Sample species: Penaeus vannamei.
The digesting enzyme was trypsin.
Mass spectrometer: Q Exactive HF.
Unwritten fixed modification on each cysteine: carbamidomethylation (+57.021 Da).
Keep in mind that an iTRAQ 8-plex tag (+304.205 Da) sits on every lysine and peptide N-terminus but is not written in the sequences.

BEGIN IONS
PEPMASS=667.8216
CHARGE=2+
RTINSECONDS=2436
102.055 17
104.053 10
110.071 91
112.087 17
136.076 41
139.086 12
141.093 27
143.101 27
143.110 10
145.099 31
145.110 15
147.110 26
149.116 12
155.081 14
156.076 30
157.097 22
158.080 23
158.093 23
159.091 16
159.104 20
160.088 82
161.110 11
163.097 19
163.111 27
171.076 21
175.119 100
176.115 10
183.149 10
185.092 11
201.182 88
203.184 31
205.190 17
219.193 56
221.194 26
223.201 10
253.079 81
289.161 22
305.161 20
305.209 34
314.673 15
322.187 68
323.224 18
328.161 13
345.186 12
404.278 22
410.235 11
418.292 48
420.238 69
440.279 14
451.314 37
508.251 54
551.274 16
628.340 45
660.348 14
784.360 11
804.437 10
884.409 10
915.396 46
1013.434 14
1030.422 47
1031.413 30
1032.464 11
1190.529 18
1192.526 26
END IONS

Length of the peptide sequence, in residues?
Its length is 8 residues.

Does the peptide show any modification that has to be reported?
No modification to report.

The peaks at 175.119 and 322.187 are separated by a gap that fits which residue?
They sit 147.068 apart, and that matches phenylalanine (F) (residue mass 147.068).

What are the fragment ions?
102.055: Imm-E
104.053: Imm-M
112.087: Imm-R-NH3
158.093: y1-NH3
175.119: y1
305.161: y2-NH3
322.187: y2
420.238: b1
508.251: y4
551.274: b2
784.360: y6
884.409: b5
915.396: y7

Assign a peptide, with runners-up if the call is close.
  DMFEGEFR - 99%

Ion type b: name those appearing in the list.
b1, b2 and b5.

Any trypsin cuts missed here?
None.

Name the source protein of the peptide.
E1 ubiquitin-activating enzyme (C7M84_022108, A0A423U7J2), residues 608 to 615.